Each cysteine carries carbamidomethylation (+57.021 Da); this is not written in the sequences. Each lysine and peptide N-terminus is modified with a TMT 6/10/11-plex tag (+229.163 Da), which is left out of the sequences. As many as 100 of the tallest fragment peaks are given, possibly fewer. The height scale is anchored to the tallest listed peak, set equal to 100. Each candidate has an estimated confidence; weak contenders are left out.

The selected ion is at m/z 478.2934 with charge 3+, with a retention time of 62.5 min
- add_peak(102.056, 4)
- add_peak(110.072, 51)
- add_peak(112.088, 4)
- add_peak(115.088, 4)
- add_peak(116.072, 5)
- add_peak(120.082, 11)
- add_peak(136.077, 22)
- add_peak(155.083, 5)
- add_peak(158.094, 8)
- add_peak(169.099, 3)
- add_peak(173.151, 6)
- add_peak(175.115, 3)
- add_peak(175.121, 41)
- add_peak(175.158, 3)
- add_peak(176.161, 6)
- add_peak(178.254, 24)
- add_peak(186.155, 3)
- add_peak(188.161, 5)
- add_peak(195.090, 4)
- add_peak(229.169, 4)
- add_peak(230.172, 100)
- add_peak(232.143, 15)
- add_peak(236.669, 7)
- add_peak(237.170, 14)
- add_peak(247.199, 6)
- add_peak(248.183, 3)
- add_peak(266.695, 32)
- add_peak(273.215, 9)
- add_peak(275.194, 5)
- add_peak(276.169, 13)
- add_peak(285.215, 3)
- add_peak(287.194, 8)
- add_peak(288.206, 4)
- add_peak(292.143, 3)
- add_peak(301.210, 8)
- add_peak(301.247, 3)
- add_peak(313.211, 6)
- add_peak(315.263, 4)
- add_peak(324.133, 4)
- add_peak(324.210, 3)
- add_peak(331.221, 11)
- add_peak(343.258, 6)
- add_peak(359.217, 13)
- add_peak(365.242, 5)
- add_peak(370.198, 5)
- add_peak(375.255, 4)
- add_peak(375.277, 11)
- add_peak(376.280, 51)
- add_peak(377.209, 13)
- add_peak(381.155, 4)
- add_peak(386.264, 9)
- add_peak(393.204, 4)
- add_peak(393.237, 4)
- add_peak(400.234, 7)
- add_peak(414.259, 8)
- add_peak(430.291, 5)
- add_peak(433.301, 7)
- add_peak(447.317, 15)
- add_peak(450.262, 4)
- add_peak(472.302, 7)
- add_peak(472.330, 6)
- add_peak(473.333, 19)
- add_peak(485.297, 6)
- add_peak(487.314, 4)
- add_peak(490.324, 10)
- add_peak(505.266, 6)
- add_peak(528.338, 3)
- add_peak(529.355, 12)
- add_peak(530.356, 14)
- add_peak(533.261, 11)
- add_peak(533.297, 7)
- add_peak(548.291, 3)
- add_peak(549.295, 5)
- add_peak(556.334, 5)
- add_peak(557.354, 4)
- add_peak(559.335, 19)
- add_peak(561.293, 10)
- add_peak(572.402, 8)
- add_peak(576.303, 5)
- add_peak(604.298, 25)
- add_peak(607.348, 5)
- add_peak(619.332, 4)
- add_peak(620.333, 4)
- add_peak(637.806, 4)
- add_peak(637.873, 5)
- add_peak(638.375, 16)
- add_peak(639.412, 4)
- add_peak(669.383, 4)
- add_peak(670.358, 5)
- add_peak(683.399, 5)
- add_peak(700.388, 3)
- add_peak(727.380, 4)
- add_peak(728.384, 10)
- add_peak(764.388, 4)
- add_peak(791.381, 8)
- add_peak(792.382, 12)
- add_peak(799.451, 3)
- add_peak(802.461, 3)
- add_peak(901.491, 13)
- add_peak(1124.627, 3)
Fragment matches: 175.121 y1, 266.695 y2++, 324.210 y3++, 359.217 b1, 472.302 b2, 559.335 b3, 901.491 b6, 158.094 y1-NH3, 331.221 a1, 102.056 immonium E, 112.088 immonium R-NH3, 230.172 intact tag
Candidate: ELSINDKR
Confidence in the match: 95%
Protein: S-adenosylmethionine decarboxylase proenzyme (speD, B8G177)
Position in protein: 247-254
Species: Desulfitobacterium hafniense
Neutral mass: 1431.858 Da
Order taken from the database: I4-N5

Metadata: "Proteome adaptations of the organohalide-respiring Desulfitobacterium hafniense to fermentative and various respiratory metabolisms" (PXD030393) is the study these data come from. The analysed material came from Desulfitobacterium hafniense DCB-2. Sample conditions: strain: DCB-2; material: cells; extract: OFF-Gel peptide fraction; fraction: 07. The peptides result from digestion with trypsin. Recorded with HCD fragmentation (instrument: Orbitrap Fusion Lumos).